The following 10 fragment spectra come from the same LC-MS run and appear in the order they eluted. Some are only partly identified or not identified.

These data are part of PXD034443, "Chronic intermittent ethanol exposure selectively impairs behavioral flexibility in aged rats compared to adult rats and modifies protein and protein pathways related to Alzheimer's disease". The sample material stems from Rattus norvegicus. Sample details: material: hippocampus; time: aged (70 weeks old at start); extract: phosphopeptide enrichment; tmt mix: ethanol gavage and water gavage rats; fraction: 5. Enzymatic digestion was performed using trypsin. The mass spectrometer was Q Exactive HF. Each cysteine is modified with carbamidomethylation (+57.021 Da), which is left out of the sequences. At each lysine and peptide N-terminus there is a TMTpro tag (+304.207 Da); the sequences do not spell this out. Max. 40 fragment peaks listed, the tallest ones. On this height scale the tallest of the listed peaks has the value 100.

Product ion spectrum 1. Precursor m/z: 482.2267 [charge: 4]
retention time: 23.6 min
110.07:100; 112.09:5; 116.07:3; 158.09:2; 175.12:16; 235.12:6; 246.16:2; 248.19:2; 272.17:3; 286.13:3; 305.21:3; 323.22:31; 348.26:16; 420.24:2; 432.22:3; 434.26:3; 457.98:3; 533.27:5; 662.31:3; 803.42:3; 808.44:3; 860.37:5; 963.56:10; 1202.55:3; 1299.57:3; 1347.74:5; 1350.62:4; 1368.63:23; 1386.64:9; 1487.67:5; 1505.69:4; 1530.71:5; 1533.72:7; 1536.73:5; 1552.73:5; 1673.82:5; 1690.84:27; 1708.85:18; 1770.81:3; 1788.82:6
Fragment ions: 175.12 = y1; 432.22 = y3; 533.27 = y4; 662.31 = y5; 158.09 = y1-NH3; 860.37 = y7-H3PO4; 1202.55 = y9-H3PO4; 1386.64 = y11-H3PO4; 110.07 = Imm-H; 112.09 = Imm-R-NH3; 305.21 = whole tag
First choice: HPSWRS(+79.97)EETQER (0.90) or HPS(+79.97)WRSEETQER (0.10)
The fragments leave the site open.
PTMs: phosphorylation on S6
Mass error: +1.2 ppm
Backbone bonds with an ion: 4 of 11
Organism: Rattus norvegicus
Residues the ladder does not order: H1-E7, Q10-E11

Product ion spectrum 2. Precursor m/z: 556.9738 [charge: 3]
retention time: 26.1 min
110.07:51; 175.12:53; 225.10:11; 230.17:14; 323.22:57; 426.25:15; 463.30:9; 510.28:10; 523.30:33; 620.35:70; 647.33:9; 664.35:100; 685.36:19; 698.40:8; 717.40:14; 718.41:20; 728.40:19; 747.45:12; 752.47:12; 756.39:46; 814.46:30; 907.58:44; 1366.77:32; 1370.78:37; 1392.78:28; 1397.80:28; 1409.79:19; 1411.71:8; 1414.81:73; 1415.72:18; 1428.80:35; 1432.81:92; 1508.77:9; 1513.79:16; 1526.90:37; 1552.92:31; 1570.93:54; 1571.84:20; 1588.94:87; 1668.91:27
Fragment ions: 175.12 = y1; 510.28 = y4; 664.35 = y6; 647.33 = y6-NH3; 907.58 = b3-H3PO4; 1668.91 = precursor; 110.07 = Imm-H
First choice: KTS(+79.97)PGPTHR (0.85) or KT(+79.97)SPGPTHR (0.05)
The fragments leave the site open.
PTMs: phosphorylation on S3
Mass error: -0.6 ppm
Backbone bonds with an ion: 3 of 8
Residues the ladder does not order: K1-S3, P4-G5, P6-H8

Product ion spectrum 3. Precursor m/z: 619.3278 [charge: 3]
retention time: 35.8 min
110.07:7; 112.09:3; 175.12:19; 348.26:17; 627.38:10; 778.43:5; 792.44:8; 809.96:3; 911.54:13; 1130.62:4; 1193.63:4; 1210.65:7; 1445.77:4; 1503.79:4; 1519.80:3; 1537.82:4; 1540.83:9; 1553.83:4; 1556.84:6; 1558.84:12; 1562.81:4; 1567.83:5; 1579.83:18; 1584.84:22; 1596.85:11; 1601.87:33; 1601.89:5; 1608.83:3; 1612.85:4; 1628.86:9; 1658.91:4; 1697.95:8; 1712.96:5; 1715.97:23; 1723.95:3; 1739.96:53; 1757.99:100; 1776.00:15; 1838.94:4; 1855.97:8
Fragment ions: 175.12 = y1; 627.38 = y5; 911.54 = y7; 1210.65 = y10-H3PO4; 792.44 = b11-H3PO4++; 1855.97 = precursor; 112.09 = Imm-R-NH3
First choice: SRS(+79.97)TEQRPLLER (0.40) or S(+79.97)RSTEQRPLLER (0.30) or SRST(+79.97)EQRPLLER (0.20)
The fragments leave the site open.
Organism: Rattus norvegicus

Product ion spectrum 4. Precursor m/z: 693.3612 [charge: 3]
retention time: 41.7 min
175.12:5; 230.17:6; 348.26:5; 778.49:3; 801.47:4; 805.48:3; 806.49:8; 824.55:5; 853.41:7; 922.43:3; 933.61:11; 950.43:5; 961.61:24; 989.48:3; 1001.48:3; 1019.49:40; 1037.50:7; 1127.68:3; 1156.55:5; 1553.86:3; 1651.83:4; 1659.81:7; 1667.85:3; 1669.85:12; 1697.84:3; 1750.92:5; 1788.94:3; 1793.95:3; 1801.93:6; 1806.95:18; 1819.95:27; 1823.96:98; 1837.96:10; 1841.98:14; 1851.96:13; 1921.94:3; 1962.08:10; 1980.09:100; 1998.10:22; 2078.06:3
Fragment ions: 175.12 = y1; 853.41 = y8; 824.55 = b2; 961.61 = b3; 1669.85 = b10; 922.43 = y9-H3PO4; 1019.49 = y10-H3PO4; 1156.55 = y11-H3PO4; 1127.68 = b5-H3PO4; 1651.83 = b10-H2O; 933.61 = a3; 2078.06 = precursor
First choice: SKHPS(+79.97)GSNVSFSR (0.90)
PTMs: phosphorylation on S5
Mass error: +0.7 ppm
Backbone bonds with an ion: 5 of 12
Residues the ladder does not order: S1-K2, P4-S5, G6-S10, F11-S12

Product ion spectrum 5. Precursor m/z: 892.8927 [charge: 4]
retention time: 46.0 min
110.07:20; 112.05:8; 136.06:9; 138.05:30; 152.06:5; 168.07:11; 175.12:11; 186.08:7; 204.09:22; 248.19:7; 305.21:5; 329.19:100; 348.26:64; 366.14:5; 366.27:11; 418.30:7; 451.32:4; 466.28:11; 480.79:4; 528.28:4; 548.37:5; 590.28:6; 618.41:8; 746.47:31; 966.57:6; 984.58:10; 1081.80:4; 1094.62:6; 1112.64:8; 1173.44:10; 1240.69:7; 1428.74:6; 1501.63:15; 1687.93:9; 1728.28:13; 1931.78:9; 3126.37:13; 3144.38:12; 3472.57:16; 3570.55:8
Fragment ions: 175.12 = y1; 329.19 = y3; 418.30 = b1; 618.41 = b3; 746.47 = b4; 984.58 = b6; 1112.64 = b7; 1240.69 = b8; 1501.63 = y15-H3PO4; 966.57 = b6-H2O; 1094.62 = b7-H2O; 110.07 = Imm-H; 305.21 = whole tag
First choice: LSLQHTQQNADGQEDGESERNS(+79.97)DGSGDPGR (0.35) or LSLQHTQQNADGQEDGES(+79.97)ERNSDGSGDPGR (0.30) or LSLQHTQQNADGQEDGESERNSDGS(+79.97)GDPGR (0.25)
The fragments leave the site open.

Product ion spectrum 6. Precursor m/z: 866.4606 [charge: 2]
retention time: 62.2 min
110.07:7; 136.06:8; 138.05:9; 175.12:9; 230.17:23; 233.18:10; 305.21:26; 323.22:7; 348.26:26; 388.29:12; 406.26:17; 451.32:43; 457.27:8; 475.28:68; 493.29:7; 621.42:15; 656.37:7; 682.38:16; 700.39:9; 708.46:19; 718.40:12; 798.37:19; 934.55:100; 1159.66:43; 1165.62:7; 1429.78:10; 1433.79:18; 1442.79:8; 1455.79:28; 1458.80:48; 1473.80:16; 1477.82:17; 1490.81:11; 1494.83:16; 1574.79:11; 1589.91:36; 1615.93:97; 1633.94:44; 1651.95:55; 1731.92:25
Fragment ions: 451.32 = y1; 621.42 = y3; 708.46 = y4; 934.55 = y6; 1159.66 = y8; 406.26 = b1; 798.37 = b4; 475.28 = b2-H3PO4; 700.39 = b4-H3PO4; 1731.92 = precursor; 305.21 = whole tag
First choice: TS(+79.97)PQPESGIK (0.99)
PTMs: phosphorylation on S2
Mass error: -2.0 ppm
Backbone bonds with an ion: 6 of 9
Organism: Rattus norvegicus
Residues the ladder does not order: P3-Q4, P5-E6, G8-I9

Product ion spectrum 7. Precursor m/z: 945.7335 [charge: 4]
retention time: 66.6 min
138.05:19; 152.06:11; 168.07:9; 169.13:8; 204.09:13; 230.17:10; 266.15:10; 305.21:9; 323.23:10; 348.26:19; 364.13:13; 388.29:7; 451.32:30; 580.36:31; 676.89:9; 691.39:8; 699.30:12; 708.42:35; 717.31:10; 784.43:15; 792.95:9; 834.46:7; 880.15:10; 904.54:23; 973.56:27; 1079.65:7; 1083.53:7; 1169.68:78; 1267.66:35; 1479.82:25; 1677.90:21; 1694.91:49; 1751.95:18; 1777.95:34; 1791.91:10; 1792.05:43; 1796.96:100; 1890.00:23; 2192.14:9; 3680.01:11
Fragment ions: 451.32 = y1; 580.36 = y2; 708.42 = y3; 904.54 = y5; 1267.66 = y8; 676.89 = b8++; 784.43 = b10++; 1796.96 = b12; 691.39 = y3-NH3; 973.56 = y6-H3PO4; 1169.68 = y8-H3PO4; 1677.90 = b11-H2O; 2192.14 = b17-H2O; 364.13 = internal PVS(+79.97); 305.21 = whole tag
First choice: KDVEAGGSQSQTPGSTASSEPVS(+79.97)PVQEK (0.90)
PTMs: phosphorylation on S23
Mass error: -0.9 ppm
Backbone bonds with an ion: 8 of 27
Organism: Rattus norvegicus
Residues the ladder does not order: K1-S8, Q9-S10, Q11-T12, P13-E20, P21-S23, P24-V25

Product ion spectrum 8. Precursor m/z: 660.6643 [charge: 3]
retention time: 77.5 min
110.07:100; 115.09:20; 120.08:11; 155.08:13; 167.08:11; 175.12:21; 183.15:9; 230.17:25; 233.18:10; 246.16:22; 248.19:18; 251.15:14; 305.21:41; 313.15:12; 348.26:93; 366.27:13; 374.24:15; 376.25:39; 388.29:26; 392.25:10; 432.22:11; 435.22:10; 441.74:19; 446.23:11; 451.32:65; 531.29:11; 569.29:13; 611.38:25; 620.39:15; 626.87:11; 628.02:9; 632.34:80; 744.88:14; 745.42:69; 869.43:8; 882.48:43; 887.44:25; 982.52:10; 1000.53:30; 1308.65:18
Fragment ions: 175.12 = y1; 246.16 = y2; 432.22 = y4; 531.29 = y5; 632.34 = y6; 745.42 = y7; 882.48 = y8; 441.74 = y8++; 376.25 = b1; 1308.65 = y12-H3PO4; 887.44 = b6-H3PO4; 1000.53 = b7-H3PO4; 569.29 = b8-H3PO4++; 348.26 = a1; 251.15 = internal IH; 110.07 = Imm-H; 305.21 = whole tag
First choice: APTS(+79.97)DEIHITVGEAR (0.80) or APT(+79.97)SDEIHITVGEAR (0.20)
The fragments leave the site open.
Organism: Rattus norvegicus

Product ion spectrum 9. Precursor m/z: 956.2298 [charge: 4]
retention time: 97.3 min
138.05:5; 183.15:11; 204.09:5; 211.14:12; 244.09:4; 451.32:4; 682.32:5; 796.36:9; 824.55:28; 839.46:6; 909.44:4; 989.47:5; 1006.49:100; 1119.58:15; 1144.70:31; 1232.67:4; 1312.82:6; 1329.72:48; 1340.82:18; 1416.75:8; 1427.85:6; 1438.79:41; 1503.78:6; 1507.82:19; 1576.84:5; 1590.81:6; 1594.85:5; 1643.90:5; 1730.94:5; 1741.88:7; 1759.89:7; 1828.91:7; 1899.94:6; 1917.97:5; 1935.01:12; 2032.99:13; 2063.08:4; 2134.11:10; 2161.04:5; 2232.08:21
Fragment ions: 682.32 = y6; 796.36 = y7; 909.44 = y8; 1006.49 = y9; 1119.58 = y10; 1232.67 = y11; 1329.72 = y12; 1416.75 = y13; 1503.78 = y14; 1590.81 = y15; 824.55 = b2; 1438.79 = b8; 1759.89 = b11; 1917.97 = b13; 2032.99 = b14; 2161.04 = b15; 2232.08 = b16; 989.47 = y9-NH3; 1144.70 = b6-H3PO4; 1340.82 = b8-H3PO4; 1427.85 = b9-H3PO4; 1507.82 = b9-H2O; 1594.85 = b10-H2O; 1741.88 = b11-H2O; 1828.91 = b12-H2O; 1899.94 = b13-H2O; 1935.01 = b14-H3PO4; 2063.08 = b15-H3PO4; 2134.11 = b16-H3PO4; 183.15 = internal PL-CO; 211.14 = internal PL; 244.09 = internal DQ
First choice: SKPPGS(+79.97)PVSSM(+15.99)SADQASSSPLLPLNSGEFSR (0.95)
PTMs: phosphorylation on S6 and oxidation on M11
Mass error: +1.6 ppm
Backbone bonds with an ion: 16 of 30
Organism: Rattus norvegicus
Residues the ladder does not order: S1-K2, P3-V8, S9-M11, S12-A13, S26-R31

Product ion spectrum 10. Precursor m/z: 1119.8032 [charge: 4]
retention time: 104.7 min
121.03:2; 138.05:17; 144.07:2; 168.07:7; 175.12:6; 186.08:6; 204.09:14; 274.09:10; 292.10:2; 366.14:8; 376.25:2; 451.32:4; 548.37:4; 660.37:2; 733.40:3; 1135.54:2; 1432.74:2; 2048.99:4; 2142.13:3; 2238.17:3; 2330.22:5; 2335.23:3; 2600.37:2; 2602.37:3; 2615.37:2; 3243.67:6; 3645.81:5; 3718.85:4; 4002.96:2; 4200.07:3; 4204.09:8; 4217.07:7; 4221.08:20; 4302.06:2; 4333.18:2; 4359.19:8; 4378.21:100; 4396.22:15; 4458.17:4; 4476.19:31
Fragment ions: 175.12 = y1; 660.37 = y6; 376.25 = b1; 733.40 = b4; 1135.54 = b8; 2048.99 = b16; 4302.06 = b38; 2330.22 = y23-H3PO4; 2615.37 = y25-H3PO4; 3243.67 = y31-H3PO4; 3645.81 = y35-H3PO4; 4002.96 = y38-H3PO4; 3718.85 = b33-H3PO4; 4204.09 = b38-H3PO4; 4476.19 = precursor
First choice: ALEDTADDTGELVEERPPFPAATAPLAQPERGS(+79.97)LGSLDR (0.45) or ALEDTADDTGELVEERPPFPAAT(+79.97)APLAQPERGSLGSLDR (0.15) or another sequence or form (0.40)
The fragments leave the site open.